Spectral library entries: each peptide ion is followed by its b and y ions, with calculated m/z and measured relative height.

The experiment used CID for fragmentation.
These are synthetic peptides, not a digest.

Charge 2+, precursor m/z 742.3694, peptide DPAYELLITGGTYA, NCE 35
213.087 1 b2
253.118 4 y2
284.124 1 b3
354.166 1 y3
411.187 1 y4
447.187 2 b4
468.209 4 y5
569.257 47 y6
576.230 4 b5
682.341 18 y7
689.314 100 b6
795.425 8 y8
802.398 23 b7
908.509 6 y9
915.482 62 b8
1016.530 12 b9
1037.551 4 y10
1073.551 2 b10
1130.573 1 b11
1200.615 1 y11
1231.620 13 b12
1271.652 1 y12
1368.705 1 y13

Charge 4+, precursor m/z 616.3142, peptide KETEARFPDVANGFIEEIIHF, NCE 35
180.100 1 b3++
239.129 1 b6+++
258.145 1 b2
265.160 1 y4++
280.140 1 b5++
288.152 1 b7+++
303.145 10 y2
320.503 1 b8+++
329.682 1 y5++
358.190 1 b6++
359.193 1 b3
394.203 4 y6++
415.547 1 b11+++
416.229 12 y3
431.725 1 b7++
450.745 10 y7++
453.561 1 b12+++
472.569 8 b13+++
480.251 1 b8++
488.235 1 b4
521.591 11 b14+++
524.279 3 y8++
529.313 11 y4
537.764 1 b9++
587.299 3 b10++
602.300 9 b16+++
622.817 2 b11++
635.328 1 y16+++
658.356 16 y5
679.839 4 b12++
702.021 1 y18+++
708.349 38 b13++
715.373 1 b6
735.704 1 y19+++
752.378 1 y13++
778.718 1 y20+++
781.884 100 b14++
787.398 35 y6
838.426 32 b15++
862.442 1 b7
874.438 1 y15++
900.483 14 y7
902.947 5 b16++
952.489 1 y16++
967.468 14 b17++
988.007 1 y17++
1024.010 6 b18++
1047.551 1 y8
1052.529 1 y18++
1074.521 1 b9
1080.552 1 b19++
1104.572 1 y9
1167.574 1 y20++
1173.590 1 b10
1218.615 1 y10
1244.627 1 b11
1388.721 1 y12
1415.691 1 b13

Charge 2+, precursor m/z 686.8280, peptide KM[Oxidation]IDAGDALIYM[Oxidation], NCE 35
276.138 1 b2
329.117 69 y2
374.171 1 b7++
389.222 2 b3
409.689 1 b8++
442.201 14 y3
466.231 2 b9++
504.249 4 b4
522.773 8 b10++
555.285 6 y4
575.286 4 b5
604.305 12 b11++
626.322 4 y5
632.307 2 b6
741.349 1 y6
747.334 5 b7
798.370 5 y7
818.371 7 b8
869.407 2 y8
931.455 28 b9
984.434 3 y9
1044.539 100 b10
1097.518 1 y10
1207.603 20 b11
1244.554 1 y11

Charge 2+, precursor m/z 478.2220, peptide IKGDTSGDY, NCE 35
182.081 54 y1
242.186 20 b2
258.145 1 b5++
297.108 15 y2
299.208 1 b3
330.172 1 b7++
354.130 7 y3
387.685 24 b8++
414.235 13 b4
441.162 12 y4
515.282 13 b5
542.209 10 y5
602.314 17 b6
657.236 1 y6
659.336 15 b7
714.258 44 y7
774.363 100 b8
842.353 12 y8

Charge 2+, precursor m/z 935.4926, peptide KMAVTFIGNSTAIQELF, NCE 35
279.170 1 y2
331.180 2 b3
408.213 3 y3
430.248 13 b4
525.276 4 b10++
531.296 10 b5
536.271 13 y4
611.318 4 b12++
649.356 8 y5
667.860 4 b13++
678.364 20 b6
720.393 5 y6
731.890 12 b14++
791.448 70 b7
796.411 71 b15++
821.440 12 y7
848.470 9 b8
852.953 100 b16++
908.472 24 y8
962.513 14 b9
1022.515 4 y9
1049.545 12 b10
1079.537 44 y10
1150.593 14 b11
1192.621 18 y11
1221.630 25 b12
1334.714 61 b13
1339.689 15 y12
1440.737 12 y13
1462.772 21 b14
1539.805 2 y14
1591.815 5 b15
1610.842 2 y15
1704.899 1 b16
1741.883 1 y16

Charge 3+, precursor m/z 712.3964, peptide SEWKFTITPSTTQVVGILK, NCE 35
215.655 1 y4++
217.082 2 b2
260.197 8 y2
265.189 1 y5++
266.132 1 b4++
373.281 5 y3
378.753 1 y7++
390.190 1 b6++
403.161 2 b3
429.276 2 y8++
430.302 20 y4
446.732 2 b7++
497.256 19 b8++
523.316 1 y10++
529.371 19 y5
531.256 4 b4
545.782 2 b9++
571.843 100 y11++
589.298 3 b10++
622.366 51 y12++
628.439 17 y6
678.325 5 b5
678.909 5 y13++
690.346 9 b12++
729.432 1 y14++
754.375 3 b13++
756.498 13 y7
779.372 6 b6
802.967 2 y15++
803.909 9 b14++
853.443 19 b15++
857.545 15 y8
867.014 2 y16++
881.954 5 b16++
892.456 28 b7
938.496 30 b17++
958.593 10 y9
960.054 9 y17++
993.504 61 b8
1024.575 1 y18++
1045.625 4 y10
1090.557 1 b9
1142.678 19 y11
1177.589 2 b10
1243.726 1 y12
1278.636 2 b11
1356.810 1 y13
1379.684 1 b12
1733.021 1 y16

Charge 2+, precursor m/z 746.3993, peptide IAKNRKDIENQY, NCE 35
310.140 6 y2
313.223 1 b3
356.235 1 b6++
413.748 1 b7++
424.183 10 y3
427.266 4 b4
455.219 3 y7++
470.290 3 b8++
533.270 2 y8++
534.812 14 b9++
553.225 3 y4
583.367 25 b5
590.291 15 y9++
591.833 35 b10++
654.339 27 y10++
655.862 100 b11++
666.309 12 y5
689.857 20 y11++
711.462 33 b6
781.336 2 y6
826.489 59 b7
909.431 7 y7
939.573 40 b8
1065.532 5 y8
1068.616 53 b9
1179.575 13 y9
1182.659 20 b10
1307.670 3 y10
1310.718 1 b11
1378.707 1 y11